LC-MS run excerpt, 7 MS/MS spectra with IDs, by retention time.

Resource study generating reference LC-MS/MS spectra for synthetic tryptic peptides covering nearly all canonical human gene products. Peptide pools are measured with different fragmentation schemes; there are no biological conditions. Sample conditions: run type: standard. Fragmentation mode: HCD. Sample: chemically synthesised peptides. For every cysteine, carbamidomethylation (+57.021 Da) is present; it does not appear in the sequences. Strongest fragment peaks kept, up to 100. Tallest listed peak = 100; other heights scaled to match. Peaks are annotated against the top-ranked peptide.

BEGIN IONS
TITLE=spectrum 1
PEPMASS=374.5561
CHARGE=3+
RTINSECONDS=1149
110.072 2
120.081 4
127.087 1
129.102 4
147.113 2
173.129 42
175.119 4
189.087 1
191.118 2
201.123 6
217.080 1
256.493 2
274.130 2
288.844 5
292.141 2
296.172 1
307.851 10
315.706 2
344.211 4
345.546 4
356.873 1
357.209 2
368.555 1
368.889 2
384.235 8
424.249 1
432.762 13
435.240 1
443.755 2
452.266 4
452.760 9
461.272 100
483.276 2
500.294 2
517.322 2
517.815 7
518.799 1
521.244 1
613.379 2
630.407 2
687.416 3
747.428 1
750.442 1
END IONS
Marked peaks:
110.072,immonium H
173.129,a(2)+
175.119,y(1)+
201.123,b(2)+
288.844,y(7)+++
292.141,int. GPH
307.851,y(8)+++
315.706,y(5)++
345.546,y(9)+++
368.555,p-H2O+++
368.889,p-H2O+++ M+1
384.235,y(6)++
424.249,y(7)-NH3++
432.762,y(7)++
452.266,y(8)-H2O++
452.760,y(8)-NH3++
461.272,y(8)++
500.294,y(4)-NH3+
517.322,y(4)+
517.815,y(9)++
613.379,y(5)-NH3+
630.407,y(5)+
750.442,y(6)-NH3+
Hits:
1. SLGPHLSRVR, probability 0.99
Molecular formula: C48H84N18O13
Monoisotopic mass: 1120.6465 Da
Explained intensity: 86%
Cleavages seen: 7 of 9
Order not shown by the fragments: S7-V9

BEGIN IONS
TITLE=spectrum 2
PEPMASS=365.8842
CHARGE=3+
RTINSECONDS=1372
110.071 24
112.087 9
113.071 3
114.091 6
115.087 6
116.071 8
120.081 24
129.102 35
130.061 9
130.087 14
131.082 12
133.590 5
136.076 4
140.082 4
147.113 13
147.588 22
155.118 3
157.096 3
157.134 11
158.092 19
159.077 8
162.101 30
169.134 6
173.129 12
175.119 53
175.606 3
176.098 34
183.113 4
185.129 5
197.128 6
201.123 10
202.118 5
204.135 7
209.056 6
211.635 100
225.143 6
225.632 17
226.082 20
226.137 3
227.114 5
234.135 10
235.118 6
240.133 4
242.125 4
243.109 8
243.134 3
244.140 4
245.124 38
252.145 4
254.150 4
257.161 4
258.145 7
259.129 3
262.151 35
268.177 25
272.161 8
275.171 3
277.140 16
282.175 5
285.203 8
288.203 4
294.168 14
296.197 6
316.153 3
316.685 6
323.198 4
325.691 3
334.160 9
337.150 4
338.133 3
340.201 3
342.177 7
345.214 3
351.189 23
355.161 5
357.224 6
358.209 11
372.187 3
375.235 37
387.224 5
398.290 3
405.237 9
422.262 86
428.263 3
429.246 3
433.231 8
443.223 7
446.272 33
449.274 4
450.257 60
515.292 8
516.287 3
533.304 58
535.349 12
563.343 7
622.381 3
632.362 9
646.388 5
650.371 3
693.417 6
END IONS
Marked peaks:
110.071,immonium H
112.087,immonium R-NH3
129.102,int. GV-CO
131.082,int. SA-CO
147.588,b(2)++
157.096,int. GV
157.134,int. AL-CO
158.092,y(1)-NH3+
159.077,int. SA
173.129,int. LS-CO
175.119,y(1)+
176.098,b(3)++
183.113,int. LS-H2O
185.129,int. AL
201.123,int. LS
225.632,b(4)++
244.140,y(2)-H2O+
245.124,y(2)-NH3+
254.150,int. LSA-H2O
262.151,y(2)+
272.161,int. LSA
277.140,b(2)-NH3+
282.175,b(5)++
294.168,b(2)+
316.685,b(6)-H2O++
323.198,a(3)+
325.691,b(6)++
334.160,b(3)-NH3+
351.189,b(3)+
357.224,y(3)-H2O+
358.209,y(3)-NH3+
375.235,y(3)+
422.262,a(4)+
428.263,y(4)-H2O+
429.246,y(4)-NH3+
433.231,b(4)-NH3+
446.272,y(4)+
450.257,b(4)+
515.292,y(5)-H2O+
533.304,y(5)+
535.349,a(5)+
563.343,b(5)+
622.381,a(6)+
632.362,b(6)-H2O+
646.388,y(6)+
650.371,b(6)+
Hits:
1. HRGVLSALSR, probability 0.99
Molecular formula: C46H82N18O13
Monoisotopic mass: 1094.6309 Da
Explained intensity: 63%
Cleavages seen: 8 of 9
Order not shown by the fragments: H1-R2

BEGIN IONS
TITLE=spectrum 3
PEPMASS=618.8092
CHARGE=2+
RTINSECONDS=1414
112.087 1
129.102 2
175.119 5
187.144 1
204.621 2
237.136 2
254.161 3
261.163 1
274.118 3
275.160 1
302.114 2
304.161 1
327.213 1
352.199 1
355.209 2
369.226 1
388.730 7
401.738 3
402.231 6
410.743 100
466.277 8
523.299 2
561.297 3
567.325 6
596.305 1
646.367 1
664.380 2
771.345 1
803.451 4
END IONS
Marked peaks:
112.087,immonium R-NH3
175.119,y(1)+
254.161,y(2)-H2O+
274.118,a(2)+
275.160,y(5)-H2O++
302.114,b(2)+
352.199,y(3)-NH3+
355.209,int. PRT
369.226,y(3)+
401.738,y(7)-H2O++
402.231,y(7)-NH3++
410.743,y(7)++
466.277,y(4)+
561.297,y(9)++
567.325,y(5)+
646.367,int. PRTPPP
771.345,b(6)+
803.451,y(7)-NH3+
Hits:
1. DWDPRTPPPR, probability 0.98
Molecular formula: C55H81N17O16
Monoisotopic mass: 1235.6047 Da
Explained intensity: 88%
Cleavages seen: 7 of 9
Order not shown by the fragments: P4-R5

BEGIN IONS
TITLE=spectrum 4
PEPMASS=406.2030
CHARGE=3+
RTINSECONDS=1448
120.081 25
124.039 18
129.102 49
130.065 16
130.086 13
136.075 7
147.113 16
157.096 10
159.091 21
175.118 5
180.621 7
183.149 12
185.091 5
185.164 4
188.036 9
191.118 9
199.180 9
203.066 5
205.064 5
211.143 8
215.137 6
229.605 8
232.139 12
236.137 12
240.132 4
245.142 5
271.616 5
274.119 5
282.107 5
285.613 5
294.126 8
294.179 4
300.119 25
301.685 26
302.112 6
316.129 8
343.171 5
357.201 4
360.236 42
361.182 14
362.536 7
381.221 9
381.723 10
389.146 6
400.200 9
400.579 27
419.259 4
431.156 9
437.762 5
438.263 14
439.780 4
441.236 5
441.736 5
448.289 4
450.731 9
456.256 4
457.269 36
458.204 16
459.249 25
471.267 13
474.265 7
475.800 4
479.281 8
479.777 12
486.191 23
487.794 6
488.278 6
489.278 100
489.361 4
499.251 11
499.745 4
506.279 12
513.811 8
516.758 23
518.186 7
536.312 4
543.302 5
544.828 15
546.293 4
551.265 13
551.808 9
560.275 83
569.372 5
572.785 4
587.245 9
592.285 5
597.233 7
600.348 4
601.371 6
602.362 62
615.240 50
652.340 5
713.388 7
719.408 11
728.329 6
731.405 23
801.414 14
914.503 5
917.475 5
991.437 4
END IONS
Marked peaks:
129.102,y(1)-H2O+
130.086,y(1)-NH3+
147.113,y(1)+
157.096,a(2)+
159.091,immonium W
180.621,y(3)++
185.091,b(2)+
203.066,int. SD
236.137,y(4)-H2O++
245.142,y(4)++
274.119,int. DW-CO
282.107,b(3)-H2O+
300.119,b(3)+
301.685,y(5)++
302.112,int. DW
316.129,int. WE
343.171,int. EGR
357.201,y(6)-H2O++
360.236,y(3)+
389.146,int. SDW
400.200,p-H2O+++
431.156,int. DWE
450.731,y(7)-NH3++
456.256,int. LEGR
459.249,y(7)++
471.267,y(4)-H2O+
489.278,y(4)+
516.758,y(8)++
518.186,int. SDWE
551.265,y(9)-H2O++
560.275,y(9)++
587.245,a(5)+
597.233,b(5)-H2O+
602.362,y(5)+
615.240,b(5)+
713.388,y(6)-H2O+
728.329,b(6)+
731.405,y(6)+
917.475,y(7)+
Hits:
1. PSDWELEGRK, probability 0.99
Molecular formula: C53H81N15O18
Monoisotopic mass: 1215.5884 Da
Explained intensity: 58%
Cleavages seen: 8 of 9
Order not shown by the fragments: G8-R9

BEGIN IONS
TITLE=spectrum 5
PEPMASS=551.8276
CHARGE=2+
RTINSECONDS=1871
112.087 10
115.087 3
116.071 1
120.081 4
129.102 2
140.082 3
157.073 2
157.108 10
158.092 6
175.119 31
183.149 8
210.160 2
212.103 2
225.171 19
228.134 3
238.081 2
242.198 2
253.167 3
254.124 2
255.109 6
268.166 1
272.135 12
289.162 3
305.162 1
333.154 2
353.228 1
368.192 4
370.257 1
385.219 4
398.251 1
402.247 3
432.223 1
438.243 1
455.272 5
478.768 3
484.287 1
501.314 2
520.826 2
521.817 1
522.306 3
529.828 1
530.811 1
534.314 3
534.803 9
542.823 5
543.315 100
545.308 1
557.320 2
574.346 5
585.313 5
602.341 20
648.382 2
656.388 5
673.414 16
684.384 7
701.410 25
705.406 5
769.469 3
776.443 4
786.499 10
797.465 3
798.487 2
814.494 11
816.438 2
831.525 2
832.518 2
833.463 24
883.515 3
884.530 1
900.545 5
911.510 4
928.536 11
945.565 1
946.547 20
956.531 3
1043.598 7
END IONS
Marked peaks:
112.087,immonium R-NH3
120.081,immonium F
157.108,y(1)-H2O+
158.092,y(1)-NH3+
175.119,y(1)+
228.134,int. LN
242.198,a(2)+
253.167,b(2)-NH3+
272.135,y(2)-NH3+
289.162,y(2)+
333.154,int. GAGF
370.257,a(4)+
385.219,y(3)-NH3+
398.251,b(4)+
402.247,y(3)+
438.243,b(5)-NH3+
455.272,b(5)+
484.287,y(4)-NH3+
501.314,y(4)+
542.823,p-H2O++
543.315,p-NH3++
574.346,a(6)+
585.313,b(6)-NH3+
602.341,b(6)+
648.382,y(5)+
673.414,a(7)+
684.384,b(7)-NH3+
701.410,b(7)+
705.406,y(6)+
776.443,y(7)+
786.499,a(8)+
797.465,b(8)-NH3+
814.494,b(8)+
816.438,y(8)-NH3+
833.463,y(8)+
900.545,a(9)+
911.510,b(9)-NH3+
928.536,b(9)+
946.547,y(9)+
Hits:
1. RIGAGFVLNR, probability 0.99
Molecular formula: C49H83N17O12
Monoisotopic mass: 1101.6407 Da
Explained intensity: 77%
Cleavages seen: 9 of 9
Order not shown by the fragments: none

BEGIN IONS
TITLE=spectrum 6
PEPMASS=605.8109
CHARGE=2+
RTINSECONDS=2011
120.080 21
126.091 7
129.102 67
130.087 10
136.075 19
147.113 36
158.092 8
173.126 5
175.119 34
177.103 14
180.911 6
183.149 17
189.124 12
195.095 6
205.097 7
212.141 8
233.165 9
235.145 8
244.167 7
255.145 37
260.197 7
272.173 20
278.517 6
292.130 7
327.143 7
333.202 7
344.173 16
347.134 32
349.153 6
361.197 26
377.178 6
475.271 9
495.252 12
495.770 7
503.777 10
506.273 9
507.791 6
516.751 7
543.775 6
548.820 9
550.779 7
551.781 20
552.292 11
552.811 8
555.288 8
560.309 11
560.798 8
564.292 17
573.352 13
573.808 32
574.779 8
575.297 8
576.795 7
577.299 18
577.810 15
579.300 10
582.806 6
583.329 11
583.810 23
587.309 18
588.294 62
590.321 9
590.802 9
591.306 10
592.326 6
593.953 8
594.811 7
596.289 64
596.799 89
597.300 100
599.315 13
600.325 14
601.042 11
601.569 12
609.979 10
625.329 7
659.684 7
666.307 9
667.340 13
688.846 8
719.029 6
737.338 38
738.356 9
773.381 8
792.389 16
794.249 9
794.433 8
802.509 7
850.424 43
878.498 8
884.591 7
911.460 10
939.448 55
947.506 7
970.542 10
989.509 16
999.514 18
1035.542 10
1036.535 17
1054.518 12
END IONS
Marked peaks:
120.080,immonium F
158.092,y(1)-NH3+
175.119,y(1)+
177.103,a(2)+
205.097,b(2)+
255.145,y(2)-NH3+
272.173,y(2)+
333.202,a(3)+
344.173,b(3)-NH3+
361.197,b(3)+
495.252,y(8)-NH3++
506.273,y(4)+
577.299,y(9)++
596.799,p-H2O++
597.300,p-NH3++
666.307,y(5)+
737.338,y(6)+
792.389,b(7)+
850.424,y(7)+
911.460,a(8)+
939.448,b(8)+
989.509,y(8)-NH3+
Hits:
1. GFRIACSFPR, probability 0.99
Molecular formula: C54H83N17O13S
Monoisotopic mass: 1209.6077 Da
Explained intensity: 38%
Cleavages seen: 9 of 9
Order not shown by the fragments: none

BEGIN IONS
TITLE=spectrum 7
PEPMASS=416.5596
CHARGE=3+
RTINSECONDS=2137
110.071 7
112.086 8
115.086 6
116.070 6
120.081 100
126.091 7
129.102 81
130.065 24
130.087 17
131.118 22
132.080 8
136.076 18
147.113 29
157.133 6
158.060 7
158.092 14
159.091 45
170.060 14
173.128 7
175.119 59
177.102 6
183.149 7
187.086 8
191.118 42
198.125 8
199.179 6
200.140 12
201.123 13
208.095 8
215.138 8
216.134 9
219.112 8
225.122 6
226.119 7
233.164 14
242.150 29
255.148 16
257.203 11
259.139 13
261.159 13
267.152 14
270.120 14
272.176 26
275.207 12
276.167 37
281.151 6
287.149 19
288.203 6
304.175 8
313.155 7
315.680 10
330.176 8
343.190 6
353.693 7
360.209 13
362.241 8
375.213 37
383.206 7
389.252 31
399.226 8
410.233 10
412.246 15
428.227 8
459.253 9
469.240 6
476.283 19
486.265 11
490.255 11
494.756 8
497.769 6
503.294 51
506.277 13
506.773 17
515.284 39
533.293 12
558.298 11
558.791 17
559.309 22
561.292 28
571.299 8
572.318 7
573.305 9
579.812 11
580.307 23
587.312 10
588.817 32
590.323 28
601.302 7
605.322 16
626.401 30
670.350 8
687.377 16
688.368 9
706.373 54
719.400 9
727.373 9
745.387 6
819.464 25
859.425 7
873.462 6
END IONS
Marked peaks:
112.086,immonium R-NH3
120.081,immonium F
158.092,y(1)-NH3+
159.091,immonium W
175.119,y(1)+
191.118,a(2)+
215.138,int. LT
219.112,b(2)+
259.139,y(2)-NH3+
276.167,y(2)+
281.151,b(4)++
287.149,y(5)-NH3++
304.175,int. FR
343.190,int. RW
375.213,b(3)+
389.252,y(3)+
428.227,y(7)-H2O++
486.265,y(4)-NH3+
490.255,int. FRW
503.294,y(4)+
506.277,y(8)-H2O++
506.773,y(8)-NH3++
515.284,y(8)++
561.292,b(4)+
572.318,y(5)-H2O+
573.305,y(5)-NH3+
579.812,y(9)-H2O++
580.307,y(9)-NH3++
587.312,int. FRWP
588.817,y(9)++
590.323,y(5)+
670.350,y(6)-NH3+
687.377,y(6)+
727.373,b(6)-H2O+
745.387,b(6)+
859.425,b(7)+
873.462,y(7)+
Hits:
1. AFRWPSNLTR, probability 0.99
Molecular formula: C57H86N18O14
Monoisotopic mass: 1246.6571 Da
Explained intensity: 48%
Cleavages seen: 9 of 9
Order not shown by the fragments: none